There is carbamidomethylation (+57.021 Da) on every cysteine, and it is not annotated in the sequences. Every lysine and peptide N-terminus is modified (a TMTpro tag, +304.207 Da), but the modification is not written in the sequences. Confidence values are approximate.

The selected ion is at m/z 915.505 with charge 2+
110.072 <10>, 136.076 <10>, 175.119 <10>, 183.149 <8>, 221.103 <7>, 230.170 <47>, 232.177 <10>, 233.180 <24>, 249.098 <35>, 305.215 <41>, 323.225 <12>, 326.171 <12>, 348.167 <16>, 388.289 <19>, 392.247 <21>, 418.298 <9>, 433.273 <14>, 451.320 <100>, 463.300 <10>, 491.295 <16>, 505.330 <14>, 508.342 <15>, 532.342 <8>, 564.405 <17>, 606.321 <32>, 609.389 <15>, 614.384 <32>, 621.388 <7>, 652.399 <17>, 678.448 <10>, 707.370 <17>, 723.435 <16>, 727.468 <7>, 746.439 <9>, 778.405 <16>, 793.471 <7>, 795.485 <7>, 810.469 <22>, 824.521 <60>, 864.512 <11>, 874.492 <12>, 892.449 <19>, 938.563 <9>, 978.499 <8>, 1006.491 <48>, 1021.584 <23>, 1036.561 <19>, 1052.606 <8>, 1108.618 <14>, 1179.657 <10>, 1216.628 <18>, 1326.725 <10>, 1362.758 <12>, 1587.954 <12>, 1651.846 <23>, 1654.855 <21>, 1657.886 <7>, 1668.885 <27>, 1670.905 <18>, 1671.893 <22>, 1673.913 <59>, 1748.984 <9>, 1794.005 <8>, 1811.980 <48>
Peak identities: Imm-Y 136.076 | tag ion 305.215 | y1 451.320 | a1 463.300 | b1 491.295 | b2 606.321 | y2 614.384 | b3 707.370 | y3 727.468 | b4 778.405 | y4 824.521 | b5 892.449 | y5 938.563 | a6 978.499 | b6 1006.491 | y6 1052.606 | b8 1216.628
Top hit: WDTANNPLYK
Conf.: confident, 99%
Share of listed intensity explained: 37%; Cleavages seen: 9 of 9; Stretches of unproven order: none

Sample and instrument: The sample was obtained from Python bivittatus. Sample details: material: heart ventricle tissue; mixed: pooled feeding timepoints (TMT multiplex). The peptides result from digestion with trypsin. Note that the instrument was Q Exactive HF-X. Where isotope peaks gave a fragment's charge, it was converted to its singly charged m/z.